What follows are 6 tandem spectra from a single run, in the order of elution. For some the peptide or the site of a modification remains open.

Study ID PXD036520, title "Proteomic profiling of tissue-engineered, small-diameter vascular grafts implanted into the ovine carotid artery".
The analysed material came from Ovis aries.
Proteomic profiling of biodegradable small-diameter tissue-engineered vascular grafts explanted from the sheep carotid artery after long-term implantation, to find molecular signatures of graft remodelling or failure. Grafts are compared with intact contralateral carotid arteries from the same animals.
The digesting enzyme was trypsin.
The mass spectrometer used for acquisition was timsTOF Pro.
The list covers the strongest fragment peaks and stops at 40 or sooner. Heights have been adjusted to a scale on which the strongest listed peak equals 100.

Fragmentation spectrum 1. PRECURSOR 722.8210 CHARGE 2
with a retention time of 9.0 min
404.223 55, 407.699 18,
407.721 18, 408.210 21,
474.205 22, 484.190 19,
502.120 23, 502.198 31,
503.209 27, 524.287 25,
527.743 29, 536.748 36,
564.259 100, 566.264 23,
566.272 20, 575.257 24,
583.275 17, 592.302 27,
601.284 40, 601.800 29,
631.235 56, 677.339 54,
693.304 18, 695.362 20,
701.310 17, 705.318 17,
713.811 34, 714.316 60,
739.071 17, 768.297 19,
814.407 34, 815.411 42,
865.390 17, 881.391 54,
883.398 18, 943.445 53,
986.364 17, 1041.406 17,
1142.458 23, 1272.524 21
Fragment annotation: y3 at 404.22, y6(2+) at 407.70, a4 at 474.21, b4-H2O at 484.19, b4 at 502.20, y8-H2O(2+) at 527.74, y8(2+) at 536.75, y4 at 564.26, b5 at 631.24, y5 at 677.34, prec-H2O(2+) at 713.81, prec-NH3(2+) at 714.32, b6 at 768.30, y6 at 814.41, b7 at 881.39, y7 at 943.45, b8 at 1041.41, b9 at 1142.46
Putative peptide: C(+39.99)TKEEHLC(+57.02)TQR
Assignment confidence: 70%

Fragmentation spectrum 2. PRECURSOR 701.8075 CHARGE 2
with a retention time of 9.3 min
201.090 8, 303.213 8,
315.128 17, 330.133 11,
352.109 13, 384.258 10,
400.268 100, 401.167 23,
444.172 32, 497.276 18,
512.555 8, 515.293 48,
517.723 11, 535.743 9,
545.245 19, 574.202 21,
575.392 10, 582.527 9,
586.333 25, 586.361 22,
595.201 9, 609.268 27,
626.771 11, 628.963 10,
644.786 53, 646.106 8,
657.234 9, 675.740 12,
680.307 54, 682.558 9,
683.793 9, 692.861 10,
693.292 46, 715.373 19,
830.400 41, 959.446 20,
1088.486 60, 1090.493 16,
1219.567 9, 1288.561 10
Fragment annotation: y2 at 303.21, b3 at 315.13, y3 at 400.27, b4 at 444.17, y4 at 515.29, y9-H2O(2+) at 535.74, y5 at 586.33, y10(2+) at 609.27, y11(2+) at 644.79, prec-NH3(2+) at 693.29, y6 at 715.37, y7 at 830.40, y8 at 959.45, y9 at 1088.49, y11 at 1288.56
Putative peptide: (+43.01)-AAEEEDEADPKR
Assignment confidence: 90%
Calculated monoisotopic mass: 1401.6008 Da
Error: -0.3 ppm
Bond coverage: 10 of 11
Order taken from the database: K11-R12

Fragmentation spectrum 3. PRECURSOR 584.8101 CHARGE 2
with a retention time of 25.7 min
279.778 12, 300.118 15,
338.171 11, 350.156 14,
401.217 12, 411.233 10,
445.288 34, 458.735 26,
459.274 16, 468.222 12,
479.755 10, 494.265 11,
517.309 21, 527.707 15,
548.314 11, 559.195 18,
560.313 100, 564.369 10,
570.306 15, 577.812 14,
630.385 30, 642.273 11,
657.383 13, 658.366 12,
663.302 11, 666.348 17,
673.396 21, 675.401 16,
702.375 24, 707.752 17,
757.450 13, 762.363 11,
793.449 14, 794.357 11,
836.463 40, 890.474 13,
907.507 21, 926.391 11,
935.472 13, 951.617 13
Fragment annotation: y3 at 445.29, y4 at 560.31, y5 at 673.40, y6 at 836.46
Putative peptide: FANYIDK(+43.01)VR
Assignment confidence: 80%
Also possible: (+43.01)-FANYIDKVR [5%]

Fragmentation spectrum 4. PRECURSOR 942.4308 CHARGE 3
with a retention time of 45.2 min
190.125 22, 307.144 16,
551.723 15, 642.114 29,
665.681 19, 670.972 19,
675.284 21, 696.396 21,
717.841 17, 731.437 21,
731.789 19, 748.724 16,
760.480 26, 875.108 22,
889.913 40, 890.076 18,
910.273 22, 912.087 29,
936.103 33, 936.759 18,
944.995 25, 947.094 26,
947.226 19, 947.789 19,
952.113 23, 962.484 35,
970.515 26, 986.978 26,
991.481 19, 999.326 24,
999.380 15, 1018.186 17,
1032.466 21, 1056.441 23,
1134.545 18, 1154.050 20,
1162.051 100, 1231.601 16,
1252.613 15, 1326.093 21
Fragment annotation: prec-NH3(3+) at 936.76, b16(2+) at 999.38, y19(2+) at 1162.05, y21-H2O(2+) at 1252.61, b22(2+) at 1326.09
Putative peptide: C(+39.99)C(+57.02)AKPESERMPC(+57.02)TEDYLSLILNR
Assignment confidence: 35%

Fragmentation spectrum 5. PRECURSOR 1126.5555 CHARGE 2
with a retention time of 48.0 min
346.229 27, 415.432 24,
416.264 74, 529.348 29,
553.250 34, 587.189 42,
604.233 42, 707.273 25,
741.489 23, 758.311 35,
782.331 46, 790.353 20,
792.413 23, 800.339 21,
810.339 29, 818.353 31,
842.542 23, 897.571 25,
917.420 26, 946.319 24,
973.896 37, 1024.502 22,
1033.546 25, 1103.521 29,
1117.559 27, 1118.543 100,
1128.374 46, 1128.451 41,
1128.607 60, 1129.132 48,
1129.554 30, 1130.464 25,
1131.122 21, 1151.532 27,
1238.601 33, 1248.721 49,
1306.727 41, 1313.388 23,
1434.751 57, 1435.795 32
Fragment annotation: y4 at 416.26, y5 at 529.35, b6-NH3 at 587.19, b6 at 604.23, y7 at 741.49, a8 at 790.35, b8-H2O at 800.34, b8 at 818.35, y8 at 842.54, prec-H2O(2+) at 1117.56, y13 at 1434.75
Putative peptide: STN(+0.98)GDQTIEGEYNTVLLAIGR
Assignment confidence: 70%
Also possible: STNGDQ(+0.98)TIEGEYNTVLLAIGR [5%]

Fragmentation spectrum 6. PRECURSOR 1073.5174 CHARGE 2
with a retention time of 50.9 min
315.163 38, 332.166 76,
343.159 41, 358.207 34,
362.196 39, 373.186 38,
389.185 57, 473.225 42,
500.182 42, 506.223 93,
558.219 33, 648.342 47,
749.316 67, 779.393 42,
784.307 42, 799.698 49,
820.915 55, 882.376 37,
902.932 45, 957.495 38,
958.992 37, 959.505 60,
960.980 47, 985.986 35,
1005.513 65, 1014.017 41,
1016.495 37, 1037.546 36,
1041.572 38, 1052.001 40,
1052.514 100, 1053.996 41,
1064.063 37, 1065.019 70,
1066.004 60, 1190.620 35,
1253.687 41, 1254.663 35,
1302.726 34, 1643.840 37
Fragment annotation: no ion series assigned
Putative peptide: no reliable match